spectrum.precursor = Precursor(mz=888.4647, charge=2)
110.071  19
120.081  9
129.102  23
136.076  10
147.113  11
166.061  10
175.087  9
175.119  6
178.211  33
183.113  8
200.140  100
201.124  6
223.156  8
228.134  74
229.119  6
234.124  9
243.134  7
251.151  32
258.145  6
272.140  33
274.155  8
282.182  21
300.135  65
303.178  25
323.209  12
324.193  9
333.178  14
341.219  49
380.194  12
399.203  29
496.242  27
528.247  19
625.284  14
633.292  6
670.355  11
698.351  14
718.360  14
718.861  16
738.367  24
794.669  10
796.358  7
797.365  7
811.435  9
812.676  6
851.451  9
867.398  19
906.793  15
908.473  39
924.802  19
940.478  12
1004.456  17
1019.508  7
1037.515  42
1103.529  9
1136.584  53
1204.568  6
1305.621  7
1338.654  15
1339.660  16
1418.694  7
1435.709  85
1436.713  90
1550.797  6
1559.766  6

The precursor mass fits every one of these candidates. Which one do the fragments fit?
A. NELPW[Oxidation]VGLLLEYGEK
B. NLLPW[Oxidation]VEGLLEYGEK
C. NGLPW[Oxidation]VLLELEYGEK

B

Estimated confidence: high
Ion assignments: 147.113: y1 | 333.178: y3 | 496.242: y4 | 625.284: y5 | 738.367: y6 | 851.451: y7 | 908.473: y8 | 1037.515: y9 | 1136.584: y10 | 1338.654: y11 | 1435.709: y12 | 718.360: y12++ | 228.134: b2 | 341.219: b3 | 129.102: y1-H2O | 258.145: y2-H2O | 1019.508: y9-H2O | 1418.694: y12-NH3 | 323.209: b3-H2O | 324.193: b3-NH3 | 200.140: a2 | 201.124: int VE-CO | 229.119: int VE | 243.134: int LE | 272.140: int PW[Oxidation]-CO | 300.135: int PW[Oxidation] | 399.203: int PW[Oxidation]V | 528.247: int PW[Oxidation]VE | 698.351: int PW[Oxidation]VEGL | 136.076: imm Y | 718.861: y12++ iso1 | 1339.660: y11 iso1 | 1436.713: y12 iso1